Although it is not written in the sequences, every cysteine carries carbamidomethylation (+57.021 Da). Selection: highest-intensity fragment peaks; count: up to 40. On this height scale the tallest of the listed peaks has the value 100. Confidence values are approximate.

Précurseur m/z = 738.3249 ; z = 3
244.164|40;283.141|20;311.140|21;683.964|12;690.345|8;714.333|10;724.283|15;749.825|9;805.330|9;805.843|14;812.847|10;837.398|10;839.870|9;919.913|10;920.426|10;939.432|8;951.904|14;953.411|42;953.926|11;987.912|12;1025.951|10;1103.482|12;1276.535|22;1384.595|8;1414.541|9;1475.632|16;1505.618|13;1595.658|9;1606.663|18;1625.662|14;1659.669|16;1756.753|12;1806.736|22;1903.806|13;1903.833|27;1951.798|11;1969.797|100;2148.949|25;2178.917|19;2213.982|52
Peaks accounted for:
- y2 +PK, 244.16
- y6, 690.35
- y7 +M(ox), 837.40
- y16^2+, 951.90
- y17^3+ +F, 683.96
- b2 +YF, 311.14
- b8, 1103.48
- b13^2+, 812.85
- b16 +VMD, 1969.80
- y8-H2O, 920.43
- y16-CH4SO^2+, 919.91
- b12-H2O, 1505.62
- b13-H2O, 1606.66
- b16-H2O, 1951.80
- a2, 283.14
Putative peptide: YFFFHHSHGDTM(ox)TVMDPK
Conf.: highly likely
Modifications: oxidation on M12
Molecular formula: C101H137N25O28S2
Calculated mass: 2211.9506 Da
Mass error: +1.0 ppm
Intensity explained: 43%
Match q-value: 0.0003
From protein: Carboxypeptidase Q (Cpq, Q9WVJ3)
Position in protein: 427-444
Species: Mus musculus
Neutral mass: 2211.953 Da
Residues the ladder does not order: F3-H8, G9-T11, V14-D16, P17-K18

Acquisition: The sample comes from Mus musculus. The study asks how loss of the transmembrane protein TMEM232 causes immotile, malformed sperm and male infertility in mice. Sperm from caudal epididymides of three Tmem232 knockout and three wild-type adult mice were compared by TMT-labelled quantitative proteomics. Conditions of this sample: material: sperm from caudal epididymis; time: 8 weeks old; multiplexed genotypes: Tmem232 knockout and wild type. Cleavage enzyme: trypsin. Spectra from timsTOF Pro. The peak lists were processed by MaxQuant, which moves fragments of known charge to their 1+ m/z.